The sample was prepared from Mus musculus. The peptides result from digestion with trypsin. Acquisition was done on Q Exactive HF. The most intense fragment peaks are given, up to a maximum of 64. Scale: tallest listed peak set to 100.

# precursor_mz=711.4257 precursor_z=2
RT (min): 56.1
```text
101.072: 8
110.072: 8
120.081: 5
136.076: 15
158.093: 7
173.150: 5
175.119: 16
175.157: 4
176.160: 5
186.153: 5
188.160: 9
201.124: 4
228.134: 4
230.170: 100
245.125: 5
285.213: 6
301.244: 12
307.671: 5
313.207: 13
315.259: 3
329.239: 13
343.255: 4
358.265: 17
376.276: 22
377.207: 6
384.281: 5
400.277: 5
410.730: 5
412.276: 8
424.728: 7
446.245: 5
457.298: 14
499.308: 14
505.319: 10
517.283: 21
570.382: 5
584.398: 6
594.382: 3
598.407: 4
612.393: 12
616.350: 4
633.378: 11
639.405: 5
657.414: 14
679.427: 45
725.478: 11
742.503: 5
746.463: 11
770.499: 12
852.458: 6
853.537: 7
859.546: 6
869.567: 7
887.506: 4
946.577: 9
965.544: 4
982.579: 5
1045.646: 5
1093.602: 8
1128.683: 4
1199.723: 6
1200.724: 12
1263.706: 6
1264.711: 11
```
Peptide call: (tmt)-VQISLVQYSR - 0.90
Mods: a TMT 6/10/11-plex tag on the N-terminus; Molecular formula: C61[13C]4H109N16[15N]O18; Calculated mass: 1420.8241 Da; Explained intensity: 40%; Backbone bonds with an ion: 7 of 9; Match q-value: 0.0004; Protein match: Collagen alpha-1(XII) chain (Col12a1, Q60847); Species: Mus musculus; Neutral mass: 1420.837 Da; Order not shown by the fragments: Q7-S9
Peak identities:
m/z 101.072: Q immonium
m/z 136.076: Y immonium
m/z 158.093: y1-NH3
m/z 175.119: y1
m/z 230.170: whole tag
m/z 245.125: y2-NH3
m/z 301.244: a1
m/z 329.239: b1
m/z 457.298: b2
m/z 570.382: b3
m/z 639.405: b4-H2O
m/z 657.414: b4
m/z 742.503: a5
m/z 770.499: b5
m/z 852.458: y7
m/z 869.567: b6
m/z 965.544: y8
m/z 1093.602: y9
Likely co-fragmented peptide: (tmt)-M(ox)VSLLQEK(tmt) [z=2] - y1 376.276, y2 505.319, y3 633.378, y4 746.463, y5 859.546, y6 946.577, y7 1045.646